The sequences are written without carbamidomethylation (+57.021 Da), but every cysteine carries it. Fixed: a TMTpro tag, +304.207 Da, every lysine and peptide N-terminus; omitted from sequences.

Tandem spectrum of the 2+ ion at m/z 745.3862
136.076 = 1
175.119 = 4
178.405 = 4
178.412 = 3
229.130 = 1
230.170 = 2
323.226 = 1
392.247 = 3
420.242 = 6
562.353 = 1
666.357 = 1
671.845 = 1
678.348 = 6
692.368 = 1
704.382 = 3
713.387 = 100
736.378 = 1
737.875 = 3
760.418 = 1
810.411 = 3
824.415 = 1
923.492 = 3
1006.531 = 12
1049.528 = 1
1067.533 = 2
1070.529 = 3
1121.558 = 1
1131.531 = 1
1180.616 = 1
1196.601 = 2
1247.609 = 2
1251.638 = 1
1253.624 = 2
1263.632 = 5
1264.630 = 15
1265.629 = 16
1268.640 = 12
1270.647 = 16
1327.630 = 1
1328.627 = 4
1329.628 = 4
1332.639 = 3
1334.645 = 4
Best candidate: DM(+15.99)LGSYGSLAR, 0.90
Chemical formula: C57[13C]7H105N15[15N]2O21S | Precursor mass error: +0.8 ppm | Species: Homo sapiens | Precursor neutral mass: 1488.758 Da | Residues the ladder does not order: G4-S5, Y6-S8, L9-A10
Peaks accounted for: 713.387 -> precursor-CH4SO 2+, 1006.531 -> y10-CH4SO, 420.242 -> b1, 175.119 -> y1, 810.411 -> y8, 923.492 -> y9, 392.247 -> a1, 1070.529 -> y10, 1067.533 -> b8-CH4SO, 229.130 -> y2-NH3, 136.076 -> imm(Y), 666.357 -> y6, 760.418 -> b5-CH4SO, 1131.531 -> b8, 1180.616 -> b9-CH4SO, 824.415 -> b5, 736.378 -> precursor-H2O 2+

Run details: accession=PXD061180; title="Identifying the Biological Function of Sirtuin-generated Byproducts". Sample source (organism): Homo sapiens. Sample details: strain: HCT116; material: cell lysate; extract: soluble fraction after 48-58 °C heat gradient; multiplexed treatments: water control, O-acetyl-ADP-ribose, ADP-ribose, nicotinamide, NAD, AMP (1 mM each). Digestion protease: trypsin. How were the spectra acquired? On Orbitrap Fusion Lumos, using HCD.